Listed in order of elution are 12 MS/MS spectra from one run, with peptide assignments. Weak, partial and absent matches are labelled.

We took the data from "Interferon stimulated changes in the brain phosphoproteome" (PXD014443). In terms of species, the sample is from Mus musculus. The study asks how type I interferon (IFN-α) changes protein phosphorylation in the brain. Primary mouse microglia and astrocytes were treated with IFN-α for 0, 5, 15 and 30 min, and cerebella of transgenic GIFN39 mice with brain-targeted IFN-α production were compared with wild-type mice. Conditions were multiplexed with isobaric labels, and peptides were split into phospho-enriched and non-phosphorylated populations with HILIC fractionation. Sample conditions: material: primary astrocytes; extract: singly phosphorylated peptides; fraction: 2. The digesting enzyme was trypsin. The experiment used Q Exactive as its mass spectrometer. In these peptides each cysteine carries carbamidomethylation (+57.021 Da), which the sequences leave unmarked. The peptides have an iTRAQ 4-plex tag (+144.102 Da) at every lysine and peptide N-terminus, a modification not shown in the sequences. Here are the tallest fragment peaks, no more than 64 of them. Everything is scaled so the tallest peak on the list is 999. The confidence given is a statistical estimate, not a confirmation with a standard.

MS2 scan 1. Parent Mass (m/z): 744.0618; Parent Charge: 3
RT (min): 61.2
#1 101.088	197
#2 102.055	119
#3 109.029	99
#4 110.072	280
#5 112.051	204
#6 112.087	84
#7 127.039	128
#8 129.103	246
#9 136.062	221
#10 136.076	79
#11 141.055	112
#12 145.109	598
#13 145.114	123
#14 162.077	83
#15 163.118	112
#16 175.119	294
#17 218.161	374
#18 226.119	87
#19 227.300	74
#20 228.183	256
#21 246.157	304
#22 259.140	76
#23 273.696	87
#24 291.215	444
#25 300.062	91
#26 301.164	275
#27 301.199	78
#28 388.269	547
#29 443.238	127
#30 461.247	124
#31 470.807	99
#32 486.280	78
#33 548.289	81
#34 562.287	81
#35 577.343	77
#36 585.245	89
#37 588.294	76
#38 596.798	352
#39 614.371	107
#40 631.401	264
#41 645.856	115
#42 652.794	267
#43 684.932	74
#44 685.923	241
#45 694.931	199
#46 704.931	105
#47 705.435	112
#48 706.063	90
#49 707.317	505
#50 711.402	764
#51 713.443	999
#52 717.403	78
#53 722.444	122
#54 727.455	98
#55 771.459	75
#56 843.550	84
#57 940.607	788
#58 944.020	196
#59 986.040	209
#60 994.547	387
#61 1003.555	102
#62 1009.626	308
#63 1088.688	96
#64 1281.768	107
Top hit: TNTMNGSKS[+79.9663]PVISRPK selected as M+1 (strong, 90%)
Peak identities: 291.215 y1+ +K; 388.269 y2+ +P; 631.401 y4+ +SR; 843.550 y6+ +VI; 940.607 y7+ +P; 470.807 y7++; 246.157 b1+ +T; 461.247 b3+ +NT; 614.371 y4-NH3+; 727.455 y5-NH3+; 1009.626 y8-H3PO4+; 684.932 y10-H3PO4++; 713.443 y11-H3PO4++; 443.238 b3-H2O+; 218.161 a1+; 112.087 imm. R-NH3; 145.109 whole tag

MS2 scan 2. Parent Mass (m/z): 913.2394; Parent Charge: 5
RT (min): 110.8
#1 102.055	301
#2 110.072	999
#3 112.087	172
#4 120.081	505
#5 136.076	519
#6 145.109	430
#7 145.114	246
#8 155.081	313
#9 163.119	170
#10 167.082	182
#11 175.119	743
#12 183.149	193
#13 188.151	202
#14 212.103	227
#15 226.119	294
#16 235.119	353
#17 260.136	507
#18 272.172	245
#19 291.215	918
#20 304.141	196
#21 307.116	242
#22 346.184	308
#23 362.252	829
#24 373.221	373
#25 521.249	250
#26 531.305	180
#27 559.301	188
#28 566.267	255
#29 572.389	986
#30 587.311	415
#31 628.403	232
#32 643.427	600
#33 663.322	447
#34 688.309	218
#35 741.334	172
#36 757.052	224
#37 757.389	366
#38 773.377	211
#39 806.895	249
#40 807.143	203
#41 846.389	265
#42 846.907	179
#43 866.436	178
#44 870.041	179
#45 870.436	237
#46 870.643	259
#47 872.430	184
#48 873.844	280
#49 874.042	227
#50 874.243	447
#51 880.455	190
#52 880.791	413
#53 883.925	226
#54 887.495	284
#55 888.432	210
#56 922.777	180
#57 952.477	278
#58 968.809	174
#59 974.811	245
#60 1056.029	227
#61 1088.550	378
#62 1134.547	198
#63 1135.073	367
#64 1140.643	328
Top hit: DLWAS[+79.9663]KSDNEETLGRPAQPPNAGESPHS[+79.9663]PGVEDAPIAK selected as M+2 (very weak, 30%); else DLWAS[+79.9663]KSDNEETLGRPAQPPNAGES[+79.9663]PHSPGVEDAPIAK selected as M+2 (very weak, 25%); else DLWASKS[+79.9663]DNEETLGRPAQPPNAGESPHS[+79.9663]PGVEDAPIAK selected as M+2 (very weak, 15%); else DLWASKS[+79.9663]DNEETLGRPAQPPNAGES[+79.9663]PHSPGVEDAPIAK selected as M+2 (very weak, 15%); else other (very weak, 15%)
These differ only in where the modification sits.
Peak identities for the first candidate: 291.215 y1+ +K; 362.252 y2+ +A; 572.389 y4+ +PI; 643.427 y5+ +A; 887.495 y7+ +ED; 1140.643 y10+ +PGV; 260.136 b1+ +D; 373.221 b2+ +L; 559.301 b3+ +W; 587.311 b8-H3PO4++; 773.377 b11-H3PO4++; 1135.073 b18-H3PO4++; 531.305 a3+; 102.055 imm. E; 110.072 imm. H; 112.087 imm. R-NH3; 145.109 whole tag

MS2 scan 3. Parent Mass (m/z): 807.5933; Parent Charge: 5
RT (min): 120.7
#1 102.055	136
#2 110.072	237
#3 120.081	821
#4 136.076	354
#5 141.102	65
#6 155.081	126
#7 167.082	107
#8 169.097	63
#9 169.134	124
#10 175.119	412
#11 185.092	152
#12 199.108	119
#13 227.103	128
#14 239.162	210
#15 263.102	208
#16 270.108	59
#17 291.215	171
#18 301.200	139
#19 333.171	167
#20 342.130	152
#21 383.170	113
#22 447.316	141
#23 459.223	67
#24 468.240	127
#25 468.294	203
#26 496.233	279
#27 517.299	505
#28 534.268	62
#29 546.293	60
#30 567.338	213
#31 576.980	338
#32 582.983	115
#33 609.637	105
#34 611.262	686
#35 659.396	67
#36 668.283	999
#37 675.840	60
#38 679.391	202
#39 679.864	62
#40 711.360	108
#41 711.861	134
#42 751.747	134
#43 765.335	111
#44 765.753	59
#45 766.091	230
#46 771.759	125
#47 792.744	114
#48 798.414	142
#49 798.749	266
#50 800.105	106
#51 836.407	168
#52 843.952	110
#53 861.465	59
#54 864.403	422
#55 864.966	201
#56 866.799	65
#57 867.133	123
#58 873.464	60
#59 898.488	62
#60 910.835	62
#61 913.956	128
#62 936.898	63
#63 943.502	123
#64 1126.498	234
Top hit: GMYDGPVFDLTTTPKGGT[+79.9663]PAGSTRGS[+79.9663]PTRPNPPVR selected as M+1 (weak, 40%); else GMYDGPVFDLTTT[+79.9663]PKGGTPAGSTRGS[+79.9663]PTRPNPPVR selected as M+1 (very weak, 20%); else GMYDGPVFDLT[+79.9663]TTPKGGTPAGSTRGS[+79.9663]PTRPNPPVR selected as M+1 (very weak, 5%); else GMYDGPVFDLTT[+79.9663]TPKGGTPAGSTRGS[+79.9663]PTRPNPPVR selected as M+1 (very weak, 5%); else other (very weak, 30%)
These differ only in where the modification sits.
Peak identities for the first candidate: 175.119 y1+ +R; 468.294 y4+ +PPV; 679.391 y6+ +PN; 517.299 y9++ +PTR; 913.956 y17++; 609.637 y17+++; 333.171 b2+ +GM; 496.233 b3+ +Y; 611.262 b4+ +D; 668.283 b5+ +G; 765.335 b6+ +P; 864.403 b7+ +V; 1126.498 b9+ +FD; 864.966 y17-H3PO4++; 468.240 a3+; 836.407 a7+; 141.102 PA-CO internal; 155.081 GP internal; 169.097 PA internal; 199.108 TP internal; 263.102 FD internal; 270.108 DGP internal; 459.223 PVFD internal; 120.081 imm. F; 136.076 imm. Y

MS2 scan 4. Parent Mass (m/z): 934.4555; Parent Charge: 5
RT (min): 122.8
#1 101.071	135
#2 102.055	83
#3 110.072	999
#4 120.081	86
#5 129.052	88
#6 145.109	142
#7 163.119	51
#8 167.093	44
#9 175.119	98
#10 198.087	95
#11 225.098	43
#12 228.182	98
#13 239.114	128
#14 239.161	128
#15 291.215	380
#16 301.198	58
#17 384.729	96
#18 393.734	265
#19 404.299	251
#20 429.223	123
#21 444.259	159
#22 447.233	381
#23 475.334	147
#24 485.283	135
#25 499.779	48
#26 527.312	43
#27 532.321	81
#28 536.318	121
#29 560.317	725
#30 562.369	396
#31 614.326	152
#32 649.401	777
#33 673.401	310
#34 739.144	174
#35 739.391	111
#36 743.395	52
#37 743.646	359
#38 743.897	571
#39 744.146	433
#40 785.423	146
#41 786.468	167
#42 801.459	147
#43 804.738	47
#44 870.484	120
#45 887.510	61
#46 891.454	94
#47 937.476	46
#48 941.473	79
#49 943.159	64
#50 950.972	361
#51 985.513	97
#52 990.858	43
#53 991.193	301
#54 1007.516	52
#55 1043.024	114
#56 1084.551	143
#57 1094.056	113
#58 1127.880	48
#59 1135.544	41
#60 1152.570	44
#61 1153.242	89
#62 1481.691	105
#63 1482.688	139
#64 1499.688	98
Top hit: SGSALLQS[+79.9663]QSSTEDPKDEPTELKQDS[+79.9663]EDLATHSSALK selected as M+2 (very weak, 25%); else SGSALLQS[+79.9663]QS[+79.9663]STEDPKDEPTELKQDSEDLATHSSALK selected as M+2 (very weak, 10%); else SGSALLQS[+79.9663]QSS[+79.9663]TEDPKDEPTELKQDSEDLATHSSALK selected as M+2 (very weak, 10%); else SGSALLQS[+79.9663]QSST[+79.9663]EDPKDEPTELKQDSEDLATHSSALK selected as M+2 (very weak, 5%); else other (weak, 50%)
These differ only in where the modification sits.
Peak identities for the first candidate: 291.215 y1+ +K; 404.299 y2+ +L; 475.334 y3+ +A; 562.369 y4+ +S; 649.401 y5+ +S; 786.468 y6+ +H; 393.734 y6++; 887.510 y7+ +T; 444.259 y7++; 536.318 y9++ +LA; 1482.688 y12+ +S[+79.9663]ED; 447.233 b4+; 560.317 b5+ +L; 673.401 b6+ +L; 801.459 b7+ +Q; 384.729 y6-H2O++; 527.312 y9-H2O++; 429.223 b4-H2O+; 870.484 b8-H3PO4+; 532.321 a5+; 225.098 HS internal; 239.114 TH internal; 485.283 DPK internal; 614.326 EDPK internal; 101.071 imm. Q; 102.055 imm. E; 110.072 imm. H; 145.109 whole tag

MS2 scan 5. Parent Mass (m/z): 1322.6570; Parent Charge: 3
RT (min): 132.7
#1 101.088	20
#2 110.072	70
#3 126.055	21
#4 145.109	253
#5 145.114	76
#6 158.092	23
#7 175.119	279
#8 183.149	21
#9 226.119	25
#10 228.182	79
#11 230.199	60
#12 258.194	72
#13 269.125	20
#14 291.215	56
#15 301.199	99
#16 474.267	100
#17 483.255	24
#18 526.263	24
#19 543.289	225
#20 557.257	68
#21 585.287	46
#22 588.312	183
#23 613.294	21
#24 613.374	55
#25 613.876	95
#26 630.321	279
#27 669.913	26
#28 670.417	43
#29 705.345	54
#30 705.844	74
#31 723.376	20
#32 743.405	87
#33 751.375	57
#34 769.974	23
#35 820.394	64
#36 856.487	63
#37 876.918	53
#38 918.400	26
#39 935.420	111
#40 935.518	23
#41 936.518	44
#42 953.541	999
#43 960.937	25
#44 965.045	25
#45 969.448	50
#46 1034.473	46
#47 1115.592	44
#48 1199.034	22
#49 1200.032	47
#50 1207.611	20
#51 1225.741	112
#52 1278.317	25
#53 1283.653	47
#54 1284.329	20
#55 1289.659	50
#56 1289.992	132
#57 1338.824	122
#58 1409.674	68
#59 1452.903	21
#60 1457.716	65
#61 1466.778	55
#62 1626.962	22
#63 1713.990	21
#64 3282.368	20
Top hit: ISENYS[+79.9663]DKSDVEN[+0.9840]ADESSSSILKPLISPAAER selected as M+1 (strong, 85%); else other (very weak, 15%)
Peak identities: 175.119 y1+ +R; 543.289 y5+; 630.321 y6+ +S; 743.405 y7+ +I; 856.487 y8+ +L; 953.541 y9+ +P; 1225.741 y10+ +K; 613.374 y10++; 1338.824 y11+ +L; 669.913 y11++; 769.974 y13++ +SI; 965.045 y17++; 1115.592 y20++ +N[+0.9840]AD; 1466.778 y25++; 258.194 b1+ +I; 474.267 b3+ +SE; 588.312 b4+ +N; 751.375 b5+ +Y; 158.092 y1-NH3+; 526.263 y5-NH3+; 613.294 y6-NH3+; 936.518 y9-NH3+; 820.394 b6-H3PO4+; 935.420 b7-H3PO4+; 1207.611 b8-H3PO4+; 1409.674 b10-H3PO4+; 705.345 b10-H3PO4++; 876.918 b13-H3PO4++; 1034.473 b16-H3PO4++; 1457.716 b23-H3PO4++; 230.199 a1+; 723.376 a5+; 1289.659 precursor-H3PO4+++; 145.109 whole tag; 613.876 y10++ isotope; 670.417 y11++ isotope; 705.844 b10-H3PO4++ isotope; 1289.992 precursor-H3PO4+++ isotope

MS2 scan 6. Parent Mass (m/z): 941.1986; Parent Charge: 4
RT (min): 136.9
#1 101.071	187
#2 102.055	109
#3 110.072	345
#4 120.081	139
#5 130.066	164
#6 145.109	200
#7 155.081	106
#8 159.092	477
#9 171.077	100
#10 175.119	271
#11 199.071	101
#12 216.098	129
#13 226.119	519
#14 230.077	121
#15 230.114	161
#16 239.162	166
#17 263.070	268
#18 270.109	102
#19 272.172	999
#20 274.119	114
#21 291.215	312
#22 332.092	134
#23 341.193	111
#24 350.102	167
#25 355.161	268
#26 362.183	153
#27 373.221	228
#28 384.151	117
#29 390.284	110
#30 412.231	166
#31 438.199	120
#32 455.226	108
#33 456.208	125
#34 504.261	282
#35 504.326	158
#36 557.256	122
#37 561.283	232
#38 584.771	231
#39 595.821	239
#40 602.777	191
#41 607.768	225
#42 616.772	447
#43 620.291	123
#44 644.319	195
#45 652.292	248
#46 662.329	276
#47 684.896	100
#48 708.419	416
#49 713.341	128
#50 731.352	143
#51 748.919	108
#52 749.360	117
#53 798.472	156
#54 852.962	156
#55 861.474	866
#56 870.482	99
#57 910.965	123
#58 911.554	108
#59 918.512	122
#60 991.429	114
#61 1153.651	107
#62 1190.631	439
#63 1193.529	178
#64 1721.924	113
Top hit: VEMGTSSQNDVDM[+15.9949]SWIPQETLNQINKAS[+79.9663]PR selected as M+2 (very strong, 98%)
Peak identities: 175.119 y1+ +R; 272.172 y2+ +P; 373.221 b2+ +VE; 504.261 b3+ +M; 561.283 b4+ +G; 662.329 b5+ +T; 749.360 b6+ +S; 1193.529 b10+; 341.193 y3-H3PO4+; 412.231 y4-H3PO4+; 798.472 y6-H3PO4+; 911.554 y7-H3PO4+; 1153.651 y9-H3PO4+; 748.919 y12-H3PO4++; 861.474 y14-H3PO4++; 644.319 b5-H2O+; 731.352 b6-H2O+; 332.092 DM[+15.9949]S-H2O internal; 350.102 DM[+15.9949]S internal; 355.161 PQE internal; 456.208 PQET internal; 101.071 imm. Q; 102.055 imm. E; 159.092 imm. W; 145.109 whole tag

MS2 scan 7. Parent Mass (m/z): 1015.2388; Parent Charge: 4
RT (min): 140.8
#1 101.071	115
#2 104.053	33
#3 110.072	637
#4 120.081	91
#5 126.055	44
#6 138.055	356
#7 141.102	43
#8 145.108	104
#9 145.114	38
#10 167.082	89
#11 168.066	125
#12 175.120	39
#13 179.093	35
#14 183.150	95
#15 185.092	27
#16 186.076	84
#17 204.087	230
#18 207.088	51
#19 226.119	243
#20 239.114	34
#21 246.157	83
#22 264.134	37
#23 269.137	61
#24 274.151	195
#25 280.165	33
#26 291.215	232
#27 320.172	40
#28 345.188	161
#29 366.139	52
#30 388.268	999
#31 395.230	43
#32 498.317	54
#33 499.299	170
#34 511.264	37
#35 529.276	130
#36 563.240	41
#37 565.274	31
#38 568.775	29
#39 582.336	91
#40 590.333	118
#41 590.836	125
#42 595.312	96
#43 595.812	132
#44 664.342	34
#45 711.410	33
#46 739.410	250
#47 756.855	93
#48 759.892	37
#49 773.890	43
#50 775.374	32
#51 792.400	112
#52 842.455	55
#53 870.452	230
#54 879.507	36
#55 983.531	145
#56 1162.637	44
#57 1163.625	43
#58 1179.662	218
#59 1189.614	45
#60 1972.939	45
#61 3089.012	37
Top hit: EAPSPLMIHS[+79.9663]PQMPQFQSLTHQS[+79.9663]PPQQNVQPK selected as M+2 (weak, 55%); else EAPSPLMIHS[+79.9663]PQMPQFQS[+79.9663]LTHQSPPQQNVQPK selected as M+2 (very weak, 20%); else EAPSPLMIHS[+79.9663]PQMPQFQSLT[+79.9663]HQSPPQQNVQPK selected as M+2 (very weak, 15%)
These differ only in where the modification sits.
Peak identities for the first candidate: 291.215 y1+ +K; 388.268 y2+ +P; 1179.662 y9+; 590.333 y9++; 274.151 b1+ +E; 345.188 b2+ +A; 529.276 b4+ +PS; 739.410 b6+ +PL; 870.452 b7+ +M; 983.531 b8+ +I; 756.855 b12++; 498.317 y3-H2O+; 499.299 y3-NH3+; 1162.637 y9-NH3+; 511.264 b4-H2O+; 1189.614 b10-H3PO4+; 595.312 b10-H3PO4++; 246.157 a1+; 842.455 a7+; 167.082 PS-H2O internal; 185.092 PS internal; 226.119 PQ internal; 239.114 TH internal; 395.230 PSPL internal; 565.274 PPQQN internal; 664.342 PPQQNV internal; 101.071 imm. Q; 104.053 imm. M; 110.072 imm. H; 120.081 imm. F; 145.108 whole tag; 590.836 y9++ isotope; 595.812 b10-H3PO4++ isotope

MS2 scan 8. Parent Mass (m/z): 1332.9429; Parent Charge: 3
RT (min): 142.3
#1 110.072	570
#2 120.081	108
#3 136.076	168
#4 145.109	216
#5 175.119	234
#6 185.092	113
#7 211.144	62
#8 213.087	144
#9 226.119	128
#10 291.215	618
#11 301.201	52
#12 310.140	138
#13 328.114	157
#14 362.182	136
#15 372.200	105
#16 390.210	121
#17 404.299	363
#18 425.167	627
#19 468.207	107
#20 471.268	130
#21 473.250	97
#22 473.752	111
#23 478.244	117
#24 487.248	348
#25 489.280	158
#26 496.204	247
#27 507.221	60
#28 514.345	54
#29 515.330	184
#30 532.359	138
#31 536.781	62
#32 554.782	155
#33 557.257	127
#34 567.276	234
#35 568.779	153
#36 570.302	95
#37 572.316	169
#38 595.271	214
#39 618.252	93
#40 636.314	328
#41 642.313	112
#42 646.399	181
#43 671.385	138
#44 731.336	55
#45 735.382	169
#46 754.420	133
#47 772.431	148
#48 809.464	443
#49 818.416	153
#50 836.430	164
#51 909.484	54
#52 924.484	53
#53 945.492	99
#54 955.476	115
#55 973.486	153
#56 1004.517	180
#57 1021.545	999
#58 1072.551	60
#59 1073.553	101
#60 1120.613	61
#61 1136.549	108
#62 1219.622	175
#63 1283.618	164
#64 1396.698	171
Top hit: GTSVM[+15.9949]VTHYFLPPDDAVQSDDDS[+79.9663]GTVPDYNQLK selected as M+1 (weak, 40%); else GTSVM[+15.9949]VTHYFLPPDDAVQS[+79.9663]DDDSGTVPDYNQLK selected as M+1 (very weak, 35%); else GTSVM[+15.9949]VTHYFLPPDDAVQSDDDSGT[+79.9663]VPDYNQLK selected as M+1 (very weak, 15%)
These differ only in where the modification sits.
Peak identities for the first candidate: 291.215 y1+ +K; 404.299 y2+ +L; 532.359 y3+ +Q; 646.399 y4+ +N; 809.464 y5+ +Y; 924.484 y6+ +D; 1021.545 y7+ +P; 1120.613 y8+ +V; 390.210 b3+ +GTS; 489.280 b4+ +V; 636.314 b5+ +M[+15.9949]; 735.382 b6+ +V; 836.430 b7+ +T; 973.486 b8+ +H; 487.248 b8++; 1136.549 b9+ +Y; 568.779 b9++; 1283.618 b10+ +F; 642.313 b10++; 1396.698 b11+ +L; 514.345 y3-H2O+; 515.330 y3-NH3+; 1004.517 y7-NH3+; 372.200 b3-H2O+; 471.268 b4-H2O+; 572.316 b5-CH4SO+; 671.385 b6-CH4SO+; 772.431 b7-CH4SO+; 818.416 b7-H2O+; 909.484 b8-CH4SO+; 955.476 b8-H2O+; 478.244 b8-H2O++; 1072.551 b9-CH4SO+; 1219.622 b10-CH4SO+; 945.492 a8+; 185.092 PD-CO internal; 211.144 LP internal; 213.087 PD internal; 310.140 PPD internal; 328.114 PDD internal; 425.167 PPDD internal; 496.204 PPDDA internal; 595.271 PPDDAV internal; 618.252 PDYNQ internal; 731.336 PDYNQL internal; 110.072 imm. H; 120.081 imm. F; 136.076 imm. Y; 145.109 whole tag; 1073.553 b9-CH4SO+ isotope

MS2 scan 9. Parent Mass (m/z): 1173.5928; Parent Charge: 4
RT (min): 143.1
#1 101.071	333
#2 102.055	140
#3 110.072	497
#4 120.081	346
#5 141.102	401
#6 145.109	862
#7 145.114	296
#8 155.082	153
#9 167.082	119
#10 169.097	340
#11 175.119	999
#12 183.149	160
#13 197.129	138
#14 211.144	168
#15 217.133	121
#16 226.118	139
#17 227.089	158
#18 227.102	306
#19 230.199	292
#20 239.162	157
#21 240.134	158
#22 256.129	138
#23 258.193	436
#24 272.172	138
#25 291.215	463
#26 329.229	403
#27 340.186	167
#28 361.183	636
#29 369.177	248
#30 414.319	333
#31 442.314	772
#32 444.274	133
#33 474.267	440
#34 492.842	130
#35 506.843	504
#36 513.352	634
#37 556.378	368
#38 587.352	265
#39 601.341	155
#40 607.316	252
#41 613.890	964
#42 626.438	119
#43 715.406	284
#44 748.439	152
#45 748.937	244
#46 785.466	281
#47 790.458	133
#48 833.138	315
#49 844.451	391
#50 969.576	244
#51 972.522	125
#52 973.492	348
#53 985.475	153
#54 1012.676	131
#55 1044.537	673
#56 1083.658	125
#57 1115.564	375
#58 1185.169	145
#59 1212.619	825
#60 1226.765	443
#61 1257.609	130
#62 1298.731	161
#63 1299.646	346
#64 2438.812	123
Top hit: IALALNKVDGPDVALKDSDQVAQS[+79.9663]DGEESPAAEEQLLGER selected as M+1 (weak, 40%); else IALALNKVDGPDVALKDS[+79.9663]DQVAQSDGEESPAAEEQLLGER selected as M+1 (very weak, 30%); else IALALNKVDGPDVALKDSDQVAQSDGEES[+79.9663]PAAEEQLLGER selected as M+1 (very weak, 25%)
These differ only in where the modification sits.
Peak identities for the first candidate: 175.119 y1+ +R; 361.183 y3+ +GE; 474.267 y4+ +L; 587.352 y5+ +L; 715.406 y6+ +Q; 844.451 y7+ +E; 973.492 y8+ +E; 1044.537 y9+ +A; 1115.564 y10+ +A; 1212.619 y11+ +P; 1299.646 y12+ +S; 258.193 b1+ +I; 329.229 b2+ +A; 442.314 b3+ +L; 513.352 b4+ +A; 626.438 b5+ +L; 1012.676 b7+ +NK; 506.843 b7++; 556.378 b8++ +V; 1226.765 b9+ +D; 613.890 b9++; 748.439 b12++ +GPD; 1083.658 b17++; 230.199 a1+; 414.319 a3+; 141.102 PA-CO internal; 155.082 GP internal; 169.097 PA internal; 240.134 PAA internal; 256.129 SPA internal; 369.177 VDGP internal; 601.341 NKVD internal; 101.071 imm. Q; 102.055 imm. E; 145.109 whole tag; 748.937 b12++ isotope

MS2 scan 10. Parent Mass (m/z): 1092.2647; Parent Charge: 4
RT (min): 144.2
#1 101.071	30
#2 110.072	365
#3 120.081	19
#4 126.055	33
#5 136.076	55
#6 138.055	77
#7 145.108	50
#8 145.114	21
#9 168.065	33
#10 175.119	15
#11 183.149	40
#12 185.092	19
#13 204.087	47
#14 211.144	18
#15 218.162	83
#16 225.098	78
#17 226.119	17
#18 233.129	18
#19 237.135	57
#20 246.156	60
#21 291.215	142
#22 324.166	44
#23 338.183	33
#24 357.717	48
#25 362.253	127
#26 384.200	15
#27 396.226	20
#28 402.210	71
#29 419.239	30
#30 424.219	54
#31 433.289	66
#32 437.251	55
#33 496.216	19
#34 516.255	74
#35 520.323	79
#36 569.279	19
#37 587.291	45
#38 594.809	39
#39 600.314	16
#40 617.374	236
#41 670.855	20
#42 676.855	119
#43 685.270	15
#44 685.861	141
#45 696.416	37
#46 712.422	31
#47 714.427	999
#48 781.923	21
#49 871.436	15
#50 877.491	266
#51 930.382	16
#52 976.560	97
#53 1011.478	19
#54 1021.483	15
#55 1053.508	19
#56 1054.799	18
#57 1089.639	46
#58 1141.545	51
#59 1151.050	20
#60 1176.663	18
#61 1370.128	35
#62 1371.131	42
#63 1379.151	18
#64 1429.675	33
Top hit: TSS[+79.9663]NASTISGRLS[+79.9663]PIMTEQDDLGDGDVHSLVYPPSAAK selected as M+1 (very weak, 35%); else TS[+79.9663]SNASTISGRLS[+79.9663]PIMTEQDDLGDGDVHSLVYPPSAAK selected as M+1 (very weak, 25%); else TSS[+79.9663]NASTISGRLSPIMT[+79.9663]EQDDLGDGDVHSLVYPPSAAK selected as M+1 (very weak, 5%); else TS[+79.9663]SNASTISGRLSPIMT[+79.9663]EQDDLGDGDVHSLVYPPSAAK selected as M+1 (very weak, 5%); else other (very weak, 30%)
These differ only in where the modification sits.
Peak identities for the first candidate: 291.215 y1+ +K; 362.253 y2+ +A; 433.289 y3+ +A; 520.323 y4+ +S; 617.374 y5+ +P; 714.427 y6+ +P; 357.717 y6++; 877.491 y7+ +Y; 976.560 y8+ +V; 1089.639 y9+ +L; 246.156 b1+ +T; 685.270 b5+; 696.416 y6-H2O+; 402.210 b3-H3PO4+; 516.255 b4-H3PO4+; 587.291 b5-H3PO4+; 594.809 b11-H3PO4++; 218.162 a1+; 183.149 PI-CO internal; 185.092 PS internal; 211.144 PI internal; 225.098 HS internal; 237.135 VH internal; 324.166 VHS internal; 338.183 HSL internal; 424.219 PPSAA internal; 437.251 VHSL internal; 101.071 imm. Q; 110.072 imm. H; 136.076 imm. Y; 145.108 whole tag

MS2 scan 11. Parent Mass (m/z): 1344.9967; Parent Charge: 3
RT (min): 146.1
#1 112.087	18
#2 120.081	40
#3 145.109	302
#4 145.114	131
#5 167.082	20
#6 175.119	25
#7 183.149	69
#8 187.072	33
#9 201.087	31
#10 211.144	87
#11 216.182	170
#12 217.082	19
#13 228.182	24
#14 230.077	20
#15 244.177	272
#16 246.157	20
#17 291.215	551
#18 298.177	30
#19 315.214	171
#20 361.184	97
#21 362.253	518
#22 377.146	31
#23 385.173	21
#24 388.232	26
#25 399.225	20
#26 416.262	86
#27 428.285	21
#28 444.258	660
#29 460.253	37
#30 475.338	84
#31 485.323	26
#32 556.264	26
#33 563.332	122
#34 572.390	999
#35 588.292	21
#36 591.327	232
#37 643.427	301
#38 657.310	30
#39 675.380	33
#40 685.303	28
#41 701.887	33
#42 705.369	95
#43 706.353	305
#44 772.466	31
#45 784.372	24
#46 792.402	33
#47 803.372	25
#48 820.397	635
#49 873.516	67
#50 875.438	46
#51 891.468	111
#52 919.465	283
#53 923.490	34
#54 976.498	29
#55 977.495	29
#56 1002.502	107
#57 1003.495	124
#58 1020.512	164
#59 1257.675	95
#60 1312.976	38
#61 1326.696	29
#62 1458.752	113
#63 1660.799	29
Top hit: VAEFNN[+0.9840]VT[+79.9663]PLSEEEVTSVKDMSPSAETEAPLAK (moderate, 65%); else VAEFN[+0.9840]NVT[+79.9663]PLSEEEVTSVKDMSPSAETEAPLAK (very weak, 25%)
Peak identities for the first candidate: 291.215 y1+ +K; 362.253 y2+ +A; 475.338 y3+ +L; 572.390 y4+ +P; 643.427 y5+ +A; 772.466 y6+ +E; 873.516 y7+ +T; 1257.675 y11+; 244.177 b1+ +V; 315.214 b2+ +A; 444.258 b3+ +E; 591.327 b4+ +F; 705.369 b5+ +N; 820.397 b6+ +N[+0.9840]; 919.465 b7+ +V; 1326.696 y12-H2O+; 803.372 b6-NH3+; 1002.502 b8-H3PO4+; 216.182 a1+; 416.262 a3+; 563.332 a4+; 792.402 a6+; 891.468 a7+; 183.149 PL-CO internal; 201.087 AE internal; 211.144 PL internal; 217.082 SE internal; 230.077 NN[+0.9840] internal; 298.177 PLS internal; 377.146 FNN[+0.9840] internal; 385.173 PSAE internal; 388.232 KD internal; 556.264 PLSEE internal; 685.303 PLSEEE internal; 120.081 imm. F; 145.109 whole tag

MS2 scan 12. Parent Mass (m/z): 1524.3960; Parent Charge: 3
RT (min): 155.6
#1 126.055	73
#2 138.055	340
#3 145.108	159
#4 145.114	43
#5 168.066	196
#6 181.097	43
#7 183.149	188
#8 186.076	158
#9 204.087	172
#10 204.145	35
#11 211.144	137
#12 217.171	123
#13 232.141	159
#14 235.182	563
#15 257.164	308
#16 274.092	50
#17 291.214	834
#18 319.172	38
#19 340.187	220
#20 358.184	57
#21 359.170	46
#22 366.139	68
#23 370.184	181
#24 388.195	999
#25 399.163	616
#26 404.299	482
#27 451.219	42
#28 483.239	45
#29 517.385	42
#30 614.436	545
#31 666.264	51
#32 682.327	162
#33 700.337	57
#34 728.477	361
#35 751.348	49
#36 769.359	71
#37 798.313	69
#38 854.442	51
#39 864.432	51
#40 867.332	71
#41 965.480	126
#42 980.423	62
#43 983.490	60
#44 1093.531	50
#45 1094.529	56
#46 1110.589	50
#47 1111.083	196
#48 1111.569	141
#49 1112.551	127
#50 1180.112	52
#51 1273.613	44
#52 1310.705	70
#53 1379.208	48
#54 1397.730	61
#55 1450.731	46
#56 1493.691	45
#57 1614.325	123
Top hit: SSS[+79.9663]PTNS[+79.9663]LTQPIEMPTLSSSPTEERPTVGPGQQDNPLLK selected as M+2 (very weak, 35%); else SSS[+79.9663]PTNSLTQPIEMPTLSSS[+79.9663]PTEERPTVGPGQQDNPLLK selected as M+2 (very weak, 25%); else SSS[+79.9663]PTNSLTQPIEMPTLS[+79.9663]SSPTEERPTVGPGQQDNPLLK selected as M+2 (very weak, 5%); else SSS[+79.9663]PTNSLTQPIEMPTLSS[+79.9663]SPTEERPTVGPGQQDNPLLK selected as M+2 (very weak, 5%); else other (very weak, 30%)
These differ only in where the modification sits.
Peak identities for the first candidate: 291.214 y1+ +K; 404.299 y2+ +L; 517.385 y3+ +L; 614.436 y4+ +P; 728.477 y5+ +N; 1310.705 y11+; 1110.589 y19++; 232.141 b1+ +S; 319.172 b2+ +S; 798.313 b6+; 388.195 b3-H3PO4+; 666.264 b5-H2O+; 700.337 b6-H3PO4+; 867.332 b7-H3PO4+; 980.423 b8-H3PO4+; 204.145 a1+; 183.149 PI-CO internal; 211.144 PI internal; 340.187 PIE internal; 145.108 whole tag; 1111.083 y19++ isotope